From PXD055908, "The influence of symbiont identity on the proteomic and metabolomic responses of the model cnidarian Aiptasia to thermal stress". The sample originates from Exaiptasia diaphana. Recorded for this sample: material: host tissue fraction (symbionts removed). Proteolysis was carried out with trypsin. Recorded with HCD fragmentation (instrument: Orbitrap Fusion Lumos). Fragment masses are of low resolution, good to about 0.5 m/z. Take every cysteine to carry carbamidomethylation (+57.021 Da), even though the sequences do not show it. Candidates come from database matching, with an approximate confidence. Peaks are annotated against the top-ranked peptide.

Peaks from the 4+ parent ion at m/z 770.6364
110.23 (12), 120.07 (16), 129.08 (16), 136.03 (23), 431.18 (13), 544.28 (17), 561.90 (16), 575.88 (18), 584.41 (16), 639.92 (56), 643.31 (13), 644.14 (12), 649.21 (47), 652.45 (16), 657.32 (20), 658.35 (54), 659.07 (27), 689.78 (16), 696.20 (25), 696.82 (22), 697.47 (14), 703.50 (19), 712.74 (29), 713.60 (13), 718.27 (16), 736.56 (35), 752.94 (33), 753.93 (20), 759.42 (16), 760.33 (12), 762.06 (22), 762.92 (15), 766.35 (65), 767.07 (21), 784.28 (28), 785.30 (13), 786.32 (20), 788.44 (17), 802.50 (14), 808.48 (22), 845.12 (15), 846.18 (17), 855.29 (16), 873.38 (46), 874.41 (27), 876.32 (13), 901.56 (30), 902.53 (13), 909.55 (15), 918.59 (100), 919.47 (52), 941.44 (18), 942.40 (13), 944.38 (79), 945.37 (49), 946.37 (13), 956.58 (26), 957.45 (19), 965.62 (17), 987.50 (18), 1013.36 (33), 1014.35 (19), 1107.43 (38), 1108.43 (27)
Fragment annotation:
ion	m/z
y3 +QQR	431.18
y4 +I	544.28
y5 +L	657.32
y6 +E	786.32
y7 +S	873.38
y8 +A	944.38
y9 +Y	1107.43
y13²⁺	788.44
y14²⁺ +I	845.12
y15²⁺ +L	901.56
y16²⁺ +Q	965.62
b7	784.28
b8 +A	855.29
b10 +TG	1013.36
b11²⁺ +H	575.88
b12²⁺ +Q	639.92
b13²⁺ +L	696.20
b14²⁺ +I	752.94
b17²⁺ +SED	918.59
b18³⁺ +H	658.35
b17-H2O²⁺	909.55
b7 13C	785.30
y7 13C	874.41
y8 13C	945.37
b10 13C	1014.35
y9 13C	1108.43
Sequences that fit:
#1 NRLDAVDATGHQLISEDHYASELIQQR, almost certain
Mods: none
Error: +1.5 ppm
Matched intensity: 51%
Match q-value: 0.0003
Taxon: Exaiptasia diaphana